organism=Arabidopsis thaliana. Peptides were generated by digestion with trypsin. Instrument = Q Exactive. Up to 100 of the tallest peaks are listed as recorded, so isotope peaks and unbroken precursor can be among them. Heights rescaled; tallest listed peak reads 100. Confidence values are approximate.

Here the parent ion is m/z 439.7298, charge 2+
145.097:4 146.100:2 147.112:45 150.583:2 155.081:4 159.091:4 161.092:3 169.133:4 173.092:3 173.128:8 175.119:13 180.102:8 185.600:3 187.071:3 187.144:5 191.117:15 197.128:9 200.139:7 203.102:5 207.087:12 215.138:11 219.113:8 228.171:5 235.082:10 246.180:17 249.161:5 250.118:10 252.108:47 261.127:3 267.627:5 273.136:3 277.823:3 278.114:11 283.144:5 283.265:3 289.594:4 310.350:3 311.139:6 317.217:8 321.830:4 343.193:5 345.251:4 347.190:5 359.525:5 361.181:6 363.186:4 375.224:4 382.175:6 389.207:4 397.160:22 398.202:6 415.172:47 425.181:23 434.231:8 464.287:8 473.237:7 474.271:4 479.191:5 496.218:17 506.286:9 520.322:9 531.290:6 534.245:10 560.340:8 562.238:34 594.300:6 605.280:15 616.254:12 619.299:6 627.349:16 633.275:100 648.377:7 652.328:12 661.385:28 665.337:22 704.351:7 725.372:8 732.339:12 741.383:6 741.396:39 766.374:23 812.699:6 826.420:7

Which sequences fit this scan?
HNYFAVK, secure, 99%

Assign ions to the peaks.
147.112 y1, 246.180 y2, 317.217 y3, 464.287 y4, 627.349 y5, 741.396 y6, 252.108 b2, 415.172 b3, 562.238 b4, 633.275 b5, 732.339 b6, 228.171 y2-18, 235.082 b2-17, 397.160 b3-18, 616.254 b5-17, 534.245 a4, 605.280 a5, 704.351 a6, 191.117 int FA-28, 219.113 int FA, 250.118 int NY-28, 278.114 int NY, 283.144 int YF-28, 311.139 int YF, 382.175 int YFA, 425.181 int NYF, 496.218 int NYFA

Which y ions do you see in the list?
y1, y2, y3, y4, y5 and y6.